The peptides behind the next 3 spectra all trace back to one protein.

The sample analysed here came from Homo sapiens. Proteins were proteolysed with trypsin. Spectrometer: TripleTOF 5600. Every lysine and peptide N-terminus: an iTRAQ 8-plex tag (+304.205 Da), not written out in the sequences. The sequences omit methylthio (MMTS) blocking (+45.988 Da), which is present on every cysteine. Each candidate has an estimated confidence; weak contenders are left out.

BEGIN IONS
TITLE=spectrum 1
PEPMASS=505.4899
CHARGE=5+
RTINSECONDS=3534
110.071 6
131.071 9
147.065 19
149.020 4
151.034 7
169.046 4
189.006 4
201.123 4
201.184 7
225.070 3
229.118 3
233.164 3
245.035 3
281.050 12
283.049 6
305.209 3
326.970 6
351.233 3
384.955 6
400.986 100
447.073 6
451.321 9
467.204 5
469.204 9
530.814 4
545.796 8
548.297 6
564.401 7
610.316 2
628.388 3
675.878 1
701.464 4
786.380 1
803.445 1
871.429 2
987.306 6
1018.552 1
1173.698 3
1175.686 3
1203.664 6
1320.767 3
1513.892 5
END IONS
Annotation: y1 451.32, b8++ 545.80, y2 564.40, Imm-H 110.07, b9 1203.66, b3 548.30, y6++ 530.81, y3 701.46, y7 1173.70, y3++ 351.23, y8 1320.77, b10++ 675.88
Proposed peptide: AGDLRDTGIFLDLMHLK [99%]

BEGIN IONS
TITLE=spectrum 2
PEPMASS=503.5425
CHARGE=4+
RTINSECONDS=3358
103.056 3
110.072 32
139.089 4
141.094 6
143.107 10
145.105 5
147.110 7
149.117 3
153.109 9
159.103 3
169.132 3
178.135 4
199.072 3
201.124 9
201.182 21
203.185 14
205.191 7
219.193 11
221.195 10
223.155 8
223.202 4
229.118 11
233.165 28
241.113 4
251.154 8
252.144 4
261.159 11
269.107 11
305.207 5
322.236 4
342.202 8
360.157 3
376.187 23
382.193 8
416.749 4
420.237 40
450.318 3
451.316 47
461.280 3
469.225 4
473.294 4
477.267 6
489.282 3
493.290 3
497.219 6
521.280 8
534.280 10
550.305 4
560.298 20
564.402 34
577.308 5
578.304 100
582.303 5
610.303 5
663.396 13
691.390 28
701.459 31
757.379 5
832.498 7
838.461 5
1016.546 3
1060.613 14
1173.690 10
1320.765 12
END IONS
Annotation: b3 578.30, y1 451.32, b1 420.24, y2 564.40, Imm-H 110.07, y3 701.46, b4 691.39, int. IF-CO 233.17, int. FLD 376.19, b3-H2O 560.30, y6 1060.61, a4 663.40, y8 1320.77, int. IF 261.16, int. MH 269.11, int. LD 229.12, y7 1173.69, int. LD-CO 201.12, b2 521.28, int. LDL 342.20, y4 832.50, int. DLMH 497.22, b5 838.46, int. MH-CO 241.11, a3 550.31, y5++ 473.29, y4++ 416.75, a2 493.29, int. DLM 360.16
Proposed peptide: DTGIFLDLMHLK [99%]

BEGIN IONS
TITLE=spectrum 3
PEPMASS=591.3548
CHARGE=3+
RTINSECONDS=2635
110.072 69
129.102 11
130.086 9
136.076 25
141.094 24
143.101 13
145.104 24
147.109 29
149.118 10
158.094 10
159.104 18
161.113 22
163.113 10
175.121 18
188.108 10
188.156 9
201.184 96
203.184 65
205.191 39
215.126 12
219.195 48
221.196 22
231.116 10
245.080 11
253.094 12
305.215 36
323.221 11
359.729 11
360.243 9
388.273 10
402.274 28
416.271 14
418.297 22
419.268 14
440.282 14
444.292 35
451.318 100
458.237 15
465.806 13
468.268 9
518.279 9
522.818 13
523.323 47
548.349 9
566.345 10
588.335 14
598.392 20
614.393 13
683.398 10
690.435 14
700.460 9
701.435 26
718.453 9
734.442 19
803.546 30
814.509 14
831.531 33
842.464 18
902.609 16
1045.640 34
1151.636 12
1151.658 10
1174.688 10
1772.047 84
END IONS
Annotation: y1 451.32, precursor 1772.05, b7++ 523.32, tag ion 305.22, b7 1045.64, b5 831.53, a5 803.55, b4-NH3 701.44, y2 598.39, y4 842.46, b5++ 416.27, b5-NH3 814.51, b3-NH3 614.39, b6++ 465.81, b4++ 359.73, b8 1174.69, b4 718.45
Proposed peptide: RLGSLVDEFK [99%]

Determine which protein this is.
X-ray repair cross-complementing protein 6 (XRCC6, P12956).

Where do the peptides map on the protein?
AGDLRDTGIFLDLMHLK (190-206), DTGIFLDLMHLK (195-206), RLGSLVDEFK (517-526).

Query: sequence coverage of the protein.
Covered residues: 27/609 (4%).